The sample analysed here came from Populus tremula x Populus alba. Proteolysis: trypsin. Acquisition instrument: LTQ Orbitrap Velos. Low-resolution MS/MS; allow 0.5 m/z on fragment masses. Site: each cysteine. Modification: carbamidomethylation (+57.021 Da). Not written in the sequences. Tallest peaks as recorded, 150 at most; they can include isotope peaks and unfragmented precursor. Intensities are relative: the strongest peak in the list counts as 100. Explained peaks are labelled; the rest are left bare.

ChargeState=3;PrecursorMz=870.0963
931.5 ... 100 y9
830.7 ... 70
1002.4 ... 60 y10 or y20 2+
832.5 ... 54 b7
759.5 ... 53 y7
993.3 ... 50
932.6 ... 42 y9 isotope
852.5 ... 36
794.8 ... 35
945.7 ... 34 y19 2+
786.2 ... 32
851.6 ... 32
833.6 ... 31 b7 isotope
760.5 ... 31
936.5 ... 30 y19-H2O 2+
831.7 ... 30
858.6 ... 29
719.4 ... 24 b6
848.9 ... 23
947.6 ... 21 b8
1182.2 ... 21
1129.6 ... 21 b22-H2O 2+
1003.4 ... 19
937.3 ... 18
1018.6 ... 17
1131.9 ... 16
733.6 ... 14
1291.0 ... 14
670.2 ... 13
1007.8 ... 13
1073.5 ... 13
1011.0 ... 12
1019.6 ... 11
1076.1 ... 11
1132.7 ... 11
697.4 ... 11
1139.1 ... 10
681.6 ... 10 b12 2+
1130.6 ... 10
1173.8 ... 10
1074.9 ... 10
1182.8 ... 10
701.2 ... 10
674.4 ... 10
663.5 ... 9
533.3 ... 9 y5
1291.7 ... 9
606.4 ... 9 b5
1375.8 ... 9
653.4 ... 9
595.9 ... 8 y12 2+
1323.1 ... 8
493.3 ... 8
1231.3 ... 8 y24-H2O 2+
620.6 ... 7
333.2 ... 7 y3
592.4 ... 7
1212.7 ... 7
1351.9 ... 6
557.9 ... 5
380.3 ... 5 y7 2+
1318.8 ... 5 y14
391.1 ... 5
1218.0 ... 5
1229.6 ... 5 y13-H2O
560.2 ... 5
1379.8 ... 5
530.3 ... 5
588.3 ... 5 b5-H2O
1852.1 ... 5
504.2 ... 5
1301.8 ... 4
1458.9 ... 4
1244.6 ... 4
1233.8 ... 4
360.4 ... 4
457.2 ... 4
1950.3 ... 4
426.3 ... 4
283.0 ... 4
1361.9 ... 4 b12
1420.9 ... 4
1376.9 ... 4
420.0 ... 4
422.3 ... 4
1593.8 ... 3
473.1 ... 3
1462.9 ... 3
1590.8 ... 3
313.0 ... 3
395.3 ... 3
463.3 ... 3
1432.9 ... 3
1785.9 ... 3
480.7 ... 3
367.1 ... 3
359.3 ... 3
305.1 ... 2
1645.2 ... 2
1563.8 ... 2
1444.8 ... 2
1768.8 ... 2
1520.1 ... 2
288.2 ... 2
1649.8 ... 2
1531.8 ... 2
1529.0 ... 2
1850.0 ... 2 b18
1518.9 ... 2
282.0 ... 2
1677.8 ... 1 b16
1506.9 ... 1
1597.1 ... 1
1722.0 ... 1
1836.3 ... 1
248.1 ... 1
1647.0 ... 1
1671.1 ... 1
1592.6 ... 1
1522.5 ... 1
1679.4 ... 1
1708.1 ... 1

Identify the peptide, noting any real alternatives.
  EVVDYLIDPFVAGTSAGDPESLSAR - secure

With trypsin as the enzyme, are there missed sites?
It has none.

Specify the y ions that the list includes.
y3, y5, y7, y9, y12, y14 and y19.

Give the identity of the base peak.
The ion y9 gives the peak at m/z 931.5; it corresponds to the last 9 residues (GDPESLSAR), charge 1+.